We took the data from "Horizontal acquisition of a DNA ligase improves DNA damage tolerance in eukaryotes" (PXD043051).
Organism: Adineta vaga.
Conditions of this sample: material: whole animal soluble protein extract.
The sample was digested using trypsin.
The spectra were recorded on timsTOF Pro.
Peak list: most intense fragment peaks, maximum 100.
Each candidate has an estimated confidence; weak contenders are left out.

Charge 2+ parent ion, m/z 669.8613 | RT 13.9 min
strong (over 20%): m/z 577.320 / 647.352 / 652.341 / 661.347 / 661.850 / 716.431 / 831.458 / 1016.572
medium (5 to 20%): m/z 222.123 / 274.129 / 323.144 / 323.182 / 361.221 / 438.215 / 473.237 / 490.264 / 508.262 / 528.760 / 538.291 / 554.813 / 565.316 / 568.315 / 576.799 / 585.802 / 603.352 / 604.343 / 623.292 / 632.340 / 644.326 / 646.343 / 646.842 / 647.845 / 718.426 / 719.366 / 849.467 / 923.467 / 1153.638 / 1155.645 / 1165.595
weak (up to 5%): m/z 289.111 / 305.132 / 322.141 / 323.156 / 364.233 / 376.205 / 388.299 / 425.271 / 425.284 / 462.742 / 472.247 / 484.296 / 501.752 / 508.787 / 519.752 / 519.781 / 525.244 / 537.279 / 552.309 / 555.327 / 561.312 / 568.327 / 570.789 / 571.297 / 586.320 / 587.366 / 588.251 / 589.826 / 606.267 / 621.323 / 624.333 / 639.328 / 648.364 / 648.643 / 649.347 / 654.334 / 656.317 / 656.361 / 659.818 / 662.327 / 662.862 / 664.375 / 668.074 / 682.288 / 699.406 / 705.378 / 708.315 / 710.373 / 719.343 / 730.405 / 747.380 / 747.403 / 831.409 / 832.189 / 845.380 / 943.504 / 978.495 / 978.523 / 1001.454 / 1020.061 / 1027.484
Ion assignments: 577.320 [y9^2], 831.458 [y7], 716.431 [y6], 1016.572 [y8], 661.347 [precursor-NH3^2], 323.144 [b3], 603.352 [y5], 490.264 [y4], 623.292 [b5], 849.467 [b7], 361.221 [y3], 508.262 [b4], 1153.638 [y9], 632.340 [y10-H2O^2], 568.315 [y9-H2O^2], 473.237 [y4-NH3], 323.182 [internal-HK(cam)], 305.132 [b3-H2O], 472.247 [y4-H2O], 719.343 [b6-NH3], 606.267 [b5-NH3], 699.406 [y6-NH3], 586.320 [y5-NH3], 508.787 [y8^2], 978.495 [b8]
Best candidate: GQHK(cam)DILESVR
Match confidence: 90%
Modifications: carbamidomethylation on K4; Precursor mass error: +2.2 ppm; Bonds covered: 7 of 10; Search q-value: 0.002; Neutral mass: 1337.708 Da; Residues the ladder does not order: G1-Q2, S9-R11